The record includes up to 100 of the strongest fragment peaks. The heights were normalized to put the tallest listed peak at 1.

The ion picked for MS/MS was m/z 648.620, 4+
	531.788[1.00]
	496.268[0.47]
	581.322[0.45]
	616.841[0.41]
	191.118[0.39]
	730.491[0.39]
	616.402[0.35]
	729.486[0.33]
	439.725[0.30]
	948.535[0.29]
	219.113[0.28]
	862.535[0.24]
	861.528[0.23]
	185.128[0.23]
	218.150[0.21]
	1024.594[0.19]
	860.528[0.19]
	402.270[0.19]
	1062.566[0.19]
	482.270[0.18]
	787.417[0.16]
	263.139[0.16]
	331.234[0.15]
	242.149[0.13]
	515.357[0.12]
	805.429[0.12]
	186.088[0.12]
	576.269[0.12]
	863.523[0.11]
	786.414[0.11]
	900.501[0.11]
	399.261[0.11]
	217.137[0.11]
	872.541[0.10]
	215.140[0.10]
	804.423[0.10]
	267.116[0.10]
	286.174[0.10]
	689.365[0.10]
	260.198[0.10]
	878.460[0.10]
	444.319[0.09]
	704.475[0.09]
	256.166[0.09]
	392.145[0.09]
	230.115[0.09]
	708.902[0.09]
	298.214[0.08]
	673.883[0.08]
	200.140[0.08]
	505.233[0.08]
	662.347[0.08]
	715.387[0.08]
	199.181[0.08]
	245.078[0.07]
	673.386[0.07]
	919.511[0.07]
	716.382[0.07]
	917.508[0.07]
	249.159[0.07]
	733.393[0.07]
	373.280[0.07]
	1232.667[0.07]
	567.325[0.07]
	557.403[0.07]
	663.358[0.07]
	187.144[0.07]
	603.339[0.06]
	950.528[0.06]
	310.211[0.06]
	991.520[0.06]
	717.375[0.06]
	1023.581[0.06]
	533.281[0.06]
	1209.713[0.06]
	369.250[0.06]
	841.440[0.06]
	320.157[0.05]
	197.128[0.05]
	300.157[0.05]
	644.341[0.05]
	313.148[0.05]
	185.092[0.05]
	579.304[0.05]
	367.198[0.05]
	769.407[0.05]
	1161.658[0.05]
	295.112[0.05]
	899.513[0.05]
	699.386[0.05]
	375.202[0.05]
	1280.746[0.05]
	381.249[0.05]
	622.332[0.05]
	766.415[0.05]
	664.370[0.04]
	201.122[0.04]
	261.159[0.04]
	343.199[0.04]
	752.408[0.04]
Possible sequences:
1. ERGHVLEGLAVALANIDEFIAIIK (confidence 0.99)
Mods: none; Calculated monoisotopic mass: 2590.4483 Da; Share of listed intensity explained: 38%; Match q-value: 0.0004; Taxon: Cupriavidus metallidurans; Observed mass: 2590.451 Da; Order not fixed by the main ion series: E1-V5, E7-G8, N15-I16, D17-E18, I23-K24
Ions assigned: 187.144 -> y3++; 242.149 -> int GLA; 256.166 -> int ALA; 260.198 -> y2; 298.214 -> int IAI; 300.157 -> int LEG; 373.280 -> y3; 392.145 -> int DEF; 439.725 -> b8++; 444.319 -> y4; 496.268 -> b9++; 505.233 -> int IDEF; 531.788 -> b10++; 557.403 -> y5; 579.304 -> b5; 581.322 -> b11++; 616.841 -> b12++; 664.370 -> b13-H2O++; 673.386 -> b13++; 673.883 -> b13++ isotope; 704.475 -> y6; 708.902 -> b14++; 878.460 -> b8; 948.535 -> y8; 950.528 -> y18++; 991.520 -> b9; 1062.566 -> b10; 1161.658 -> b11; 1232.667 -> b12
Likely interfering peptide: AFTTQLAALYMLTLALAK [z=3] - 218.150 -> y2; 219.113 -> b2; 331.234 -> y3; 402.270 -> y4; 515.357 -> y5; 616.402 -> y6; 662.347 -> b6; 729.486 -> y7; 733.393 -> b7; 804.423 -> b8; 860.528 -> y8; 917.508 -> b9

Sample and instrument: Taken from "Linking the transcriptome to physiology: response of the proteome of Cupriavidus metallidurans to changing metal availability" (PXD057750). The material is from Cupriavidus metallidurans CH34. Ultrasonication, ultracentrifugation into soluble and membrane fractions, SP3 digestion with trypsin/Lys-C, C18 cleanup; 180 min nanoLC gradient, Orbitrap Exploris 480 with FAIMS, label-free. Sample conditions: medium: Tris-buffered mineral salt medium with sodium gluconate. Digestion of the proteins employed trypsin. Spectra were recorded on Orbitrap Exploris 480 using HCD fragmentation.